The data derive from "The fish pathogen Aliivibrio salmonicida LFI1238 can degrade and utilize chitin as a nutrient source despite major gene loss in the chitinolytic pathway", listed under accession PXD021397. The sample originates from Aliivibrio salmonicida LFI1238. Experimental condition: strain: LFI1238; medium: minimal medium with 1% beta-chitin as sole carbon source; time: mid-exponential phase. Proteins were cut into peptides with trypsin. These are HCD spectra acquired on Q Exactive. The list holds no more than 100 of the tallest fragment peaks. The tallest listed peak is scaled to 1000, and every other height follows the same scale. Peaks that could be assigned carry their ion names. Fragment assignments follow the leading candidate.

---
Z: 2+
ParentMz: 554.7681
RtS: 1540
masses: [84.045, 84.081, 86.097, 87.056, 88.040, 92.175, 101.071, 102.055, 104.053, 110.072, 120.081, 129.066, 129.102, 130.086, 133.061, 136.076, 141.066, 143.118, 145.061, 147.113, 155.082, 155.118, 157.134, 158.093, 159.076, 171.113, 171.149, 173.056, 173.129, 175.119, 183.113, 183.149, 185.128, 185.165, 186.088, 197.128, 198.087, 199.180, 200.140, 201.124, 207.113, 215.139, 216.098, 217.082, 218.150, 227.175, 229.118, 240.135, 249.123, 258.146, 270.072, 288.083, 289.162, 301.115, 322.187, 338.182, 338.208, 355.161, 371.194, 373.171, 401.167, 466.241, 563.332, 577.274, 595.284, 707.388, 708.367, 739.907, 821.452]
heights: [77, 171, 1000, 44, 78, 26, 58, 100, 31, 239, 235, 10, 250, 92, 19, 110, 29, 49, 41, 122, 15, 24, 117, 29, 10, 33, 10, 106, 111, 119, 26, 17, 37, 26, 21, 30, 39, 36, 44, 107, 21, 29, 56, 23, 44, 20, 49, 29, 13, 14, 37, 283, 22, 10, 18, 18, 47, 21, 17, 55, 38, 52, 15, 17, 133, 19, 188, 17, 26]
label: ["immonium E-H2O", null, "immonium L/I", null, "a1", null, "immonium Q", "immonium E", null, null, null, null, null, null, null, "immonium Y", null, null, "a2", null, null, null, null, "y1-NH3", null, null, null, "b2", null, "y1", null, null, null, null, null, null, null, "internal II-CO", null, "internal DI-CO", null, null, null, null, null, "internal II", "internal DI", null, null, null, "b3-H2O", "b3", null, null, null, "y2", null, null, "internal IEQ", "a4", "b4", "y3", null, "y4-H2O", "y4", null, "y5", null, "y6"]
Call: DGDIIEQYR (prob. 99%)
Mods: none
Chemical formula: C47H73N13O18
Monoisotopic mass: 1107.5197 Da
Explained intensity: 55%
Bond coverage: 7 of 8
Taxon: Aliivibrio salmonicida
Neutral mass: 1107.522 Da